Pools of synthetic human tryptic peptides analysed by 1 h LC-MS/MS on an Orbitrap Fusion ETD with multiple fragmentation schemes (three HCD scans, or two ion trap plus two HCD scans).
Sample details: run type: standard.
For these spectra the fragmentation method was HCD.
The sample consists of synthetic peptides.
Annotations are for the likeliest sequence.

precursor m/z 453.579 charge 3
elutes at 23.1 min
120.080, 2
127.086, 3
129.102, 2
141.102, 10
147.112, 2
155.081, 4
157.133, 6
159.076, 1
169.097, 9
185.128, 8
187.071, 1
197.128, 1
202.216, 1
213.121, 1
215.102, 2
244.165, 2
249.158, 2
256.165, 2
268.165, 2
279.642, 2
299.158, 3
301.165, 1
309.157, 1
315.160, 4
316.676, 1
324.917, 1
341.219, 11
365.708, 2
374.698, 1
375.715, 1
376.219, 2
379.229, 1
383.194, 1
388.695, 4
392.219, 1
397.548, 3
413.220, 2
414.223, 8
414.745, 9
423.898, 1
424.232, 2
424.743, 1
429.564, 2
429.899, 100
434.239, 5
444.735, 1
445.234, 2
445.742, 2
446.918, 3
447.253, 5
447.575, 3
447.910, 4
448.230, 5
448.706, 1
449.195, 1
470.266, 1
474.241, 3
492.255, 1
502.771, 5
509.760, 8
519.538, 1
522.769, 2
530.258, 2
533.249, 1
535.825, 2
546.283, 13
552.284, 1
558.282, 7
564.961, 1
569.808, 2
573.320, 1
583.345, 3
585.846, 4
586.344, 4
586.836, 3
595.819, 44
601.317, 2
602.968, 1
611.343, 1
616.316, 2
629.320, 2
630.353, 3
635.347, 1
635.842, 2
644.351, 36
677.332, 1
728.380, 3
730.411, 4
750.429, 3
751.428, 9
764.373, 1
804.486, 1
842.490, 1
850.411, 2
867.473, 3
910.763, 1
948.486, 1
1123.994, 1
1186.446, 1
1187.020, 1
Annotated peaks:
- 147.112: y1
- 244.165: y2
- 341.219: y3
- 470.266: y4
- 583.345: y5
- 730.411: y6
- 365.708: y6++
- 867.473: y7
- 434.239: y7++
- 502.771: y8++
- 546.283: y9++
- 595.819: y10++
- 397.548: y10+++
- 644.351: y11++
- 429.899: y11+++
- 169.097: b2
- 268.165: b3
- 492.255: b5
- 629.320: b6
- 315.160: b6++
- 388.695: b7++
- 445.234: b8++
- 509.760: b9++
- 558.282: b10++
- 129.102: y1-H2O
- 635.347: y11-H2O++
- 474.241: b5-H2O
- 141.102: a2
- 601.317: a6
- 447.575: precursor-H2O+++
- 197.128: PV internal
- 120.080: imm F
- 447.910: precursor-H2O+++ isotope
Interpretation: APVSHHFLEPPK
Probability correct: 0.99
Calculated monoisotopic mass: 1357.7143 Da; Matched intensity: 67%